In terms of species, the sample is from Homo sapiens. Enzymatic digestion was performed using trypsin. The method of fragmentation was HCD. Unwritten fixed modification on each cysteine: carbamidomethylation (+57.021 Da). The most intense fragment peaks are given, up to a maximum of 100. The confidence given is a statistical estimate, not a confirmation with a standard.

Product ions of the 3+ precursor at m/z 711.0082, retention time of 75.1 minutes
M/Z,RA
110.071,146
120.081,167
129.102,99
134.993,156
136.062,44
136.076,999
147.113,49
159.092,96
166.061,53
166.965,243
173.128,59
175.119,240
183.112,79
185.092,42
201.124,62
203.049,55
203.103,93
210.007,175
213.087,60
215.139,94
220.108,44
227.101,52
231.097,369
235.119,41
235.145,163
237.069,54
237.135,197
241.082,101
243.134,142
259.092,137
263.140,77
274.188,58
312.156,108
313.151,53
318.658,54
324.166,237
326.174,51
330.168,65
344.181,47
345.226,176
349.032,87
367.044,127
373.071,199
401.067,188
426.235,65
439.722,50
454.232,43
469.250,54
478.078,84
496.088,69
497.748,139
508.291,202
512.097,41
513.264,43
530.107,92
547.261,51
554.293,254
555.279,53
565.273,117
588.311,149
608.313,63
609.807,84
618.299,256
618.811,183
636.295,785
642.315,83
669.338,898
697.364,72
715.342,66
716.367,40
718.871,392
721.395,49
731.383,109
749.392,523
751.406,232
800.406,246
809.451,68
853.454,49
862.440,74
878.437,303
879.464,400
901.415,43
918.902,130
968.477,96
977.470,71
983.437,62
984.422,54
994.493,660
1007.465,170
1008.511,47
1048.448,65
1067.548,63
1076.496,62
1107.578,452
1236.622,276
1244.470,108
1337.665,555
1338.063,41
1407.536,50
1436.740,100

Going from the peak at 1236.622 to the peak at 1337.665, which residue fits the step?
Delta = 101.043; match: threonine (T) (residue mass 101.048).

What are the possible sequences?
LEECYVTEIDQDKYAVR
Assignment confidence: very high

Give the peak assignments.
136.076 imm. Y | 669.338 y11^2+ | 994.493 y8 | 1337.665 y11 | 1107.578 y9 | 879.464 y7 | 718.871 y12^2+ | 231.097 int TE | 1236.622 y10 | 554.293 y9^2+ | 800.406 y13^2+ | 175.119 y1 | 751.406 y6 | 508.291 y4 | 618.811 y10^2+ | 345.226 y3 | 235.145 int YV-28 | 243.134 b2 | 497.748 y8^2+ | 259.092 int EE | 312.156 int VTE-18 | 241.082 int EE-18 | 1436.740 y12 | 215.139 a2 | 203.103 int TE-28 | 609.807 y10-18^2+ | 183.112 int VT-18 | 263.140 int YV | 862.440 y7-17 | 977.470 y8-17 | 330.168 int VTE | 201.124 int VT | 213.087 int TE-18 | 173.128 int VT-28 | 274.188 y2 | 344.181 a3

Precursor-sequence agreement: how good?
The theoretical value, m/z 711.0053, yields a relative error of +4.1 ppm.